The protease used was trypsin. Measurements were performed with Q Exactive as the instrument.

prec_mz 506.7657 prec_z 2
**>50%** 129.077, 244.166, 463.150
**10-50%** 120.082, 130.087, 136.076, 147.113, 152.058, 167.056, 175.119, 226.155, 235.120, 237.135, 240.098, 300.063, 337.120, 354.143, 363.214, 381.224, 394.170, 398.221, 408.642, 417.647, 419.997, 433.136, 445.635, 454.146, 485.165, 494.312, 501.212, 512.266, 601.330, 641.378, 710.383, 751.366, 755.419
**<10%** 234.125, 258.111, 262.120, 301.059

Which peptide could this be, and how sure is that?
EQNFIHPK (very strong, 99%)

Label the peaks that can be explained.
ion	m/z
y2	244.166
b2-H2O	240.098
y3	381.224
F immonium	120.082
y6	755.419
b3-H2O	354.143
y1	147.113
y3-H2O	363.214
FIH internal	398.221
NFIH internal	512.266
y4	494.312
y5	641.378
b4-H2O	501.212
y2-H2O	226.155
y1-NH3	130.087
b6-H2O	751.366
b2	258.111

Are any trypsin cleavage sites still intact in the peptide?
Zero.